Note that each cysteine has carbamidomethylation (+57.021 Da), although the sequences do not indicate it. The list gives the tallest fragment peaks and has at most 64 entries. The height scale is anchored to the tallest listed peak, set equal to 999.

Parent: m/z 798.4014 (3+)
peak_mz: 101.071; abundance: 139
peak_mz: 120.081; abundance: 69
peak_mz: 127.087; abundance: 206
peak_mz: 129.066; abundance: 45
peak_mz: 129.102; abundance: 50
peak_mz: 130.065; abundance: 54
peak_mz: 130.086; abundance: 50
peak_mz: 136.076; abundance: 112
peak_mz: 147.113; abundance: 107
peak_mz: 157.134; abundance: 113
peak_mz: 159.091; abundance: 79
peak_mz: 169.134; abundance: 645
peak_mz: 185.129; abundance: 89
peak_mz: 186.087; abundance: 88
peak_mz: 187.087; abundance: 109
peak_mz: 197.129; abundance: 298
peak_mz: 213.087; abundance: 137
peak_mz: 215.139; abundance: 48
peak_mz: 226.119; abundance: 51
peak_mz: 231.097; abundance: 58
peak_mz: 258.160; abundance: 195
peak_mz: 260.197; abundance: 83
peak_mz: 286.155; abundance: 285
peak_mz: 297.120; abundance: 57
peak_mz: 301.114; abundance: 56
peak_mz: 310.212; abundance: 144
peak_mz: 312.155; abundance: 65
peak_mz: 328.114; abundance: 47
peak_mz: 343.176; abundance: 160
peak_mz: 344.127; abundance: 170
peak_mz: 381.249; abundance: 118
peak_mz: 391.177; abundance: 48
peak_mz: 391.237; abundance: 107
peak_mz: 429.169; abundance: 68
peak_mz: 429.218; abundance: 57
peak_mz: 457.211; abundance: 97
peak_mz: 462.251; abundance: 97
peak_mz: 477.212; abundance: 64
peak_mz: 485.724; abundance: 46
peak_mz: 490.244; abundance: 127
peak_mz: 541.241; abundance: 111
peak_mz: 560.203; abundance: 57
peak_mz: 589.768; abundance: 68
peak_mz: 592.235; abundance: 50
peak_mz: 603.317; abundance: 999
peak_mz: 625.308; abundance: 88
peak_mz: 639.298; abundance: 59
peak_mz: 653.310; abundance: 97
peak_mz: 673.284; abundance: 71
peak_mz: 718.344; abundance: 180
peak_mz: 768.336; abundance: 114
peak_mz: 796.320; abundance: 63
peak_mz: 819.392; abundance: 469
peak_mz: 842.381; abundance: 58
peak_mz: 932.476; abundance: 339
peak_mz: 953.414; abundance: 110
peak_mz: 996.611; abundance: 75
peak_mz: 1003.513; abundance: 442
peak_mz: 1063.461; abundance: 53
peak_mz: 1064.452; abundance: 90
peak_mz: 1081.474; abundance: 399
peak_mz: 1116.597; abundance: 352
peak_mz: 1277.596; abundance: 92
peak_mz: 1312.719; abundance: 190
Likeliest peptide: VWGFYDGQQPVLAITDPDMIK
Match probability: 99%
Could also be: none close
Modifications: none
Chemical formula: C111H165N25O32S
Calculated monoisotopic mass: 2392.1773 Da
Precursor mass error: +2.1 ppm
Explained intensity: 83%
Bond coverage: 16 of 20
Species: Homo sapiens
Precursor neutral mass: 2392.182 Da
Residues whose order the peaks leave open: V1-W2, G7-Q8, P10-V11, P17-D18
Fragment ions: y5 603.317 | int PV-CO 169.134 | y7 819.392 | y9 1003.513 | b9 1081.474 | y10 1116.597 | y8 932.476 | int PV 197.129 | b2 286.155 | a2 258.160 | y12 1312.719 | y6 718.344 | int PDM 344.127 | b3 343.176 | int PVL 310.212 | imm. Q 101.071 | int DP 213.087 | b4 490.244 | int PVLA 381.249 | b6 768.336 | int LA-CO 157.134 | imm. Y 136.076 | b8 953.414 | y1 147.113 | y3 391.237 | int PDMI 457.211 | a4 462.251 | b5 653.310 | b11 1277.596 | b9-NH3 1064.452 | int LA 185.129 | int GQ 186.087 | y2 260.197 | imm. W 159.091 | imm. F 120.081 | int DGQ 301.114 | b9-H2O 1063.461 | int QP 226.119 | y1-NH3 130.086 | y1-H2O 129.102 | int WGF 391.177 | int IT 215.139 | int DPD 328.114

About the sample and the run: The material is from Homo sapiens. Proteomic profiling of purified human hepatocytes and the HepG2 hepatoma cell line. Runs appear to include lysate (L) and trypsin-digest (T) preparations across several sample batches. Sample conditions: method: Q Exactive, LC-MS/MS. Cleaved with trypsin. The peptide ions were fragmented by HCD.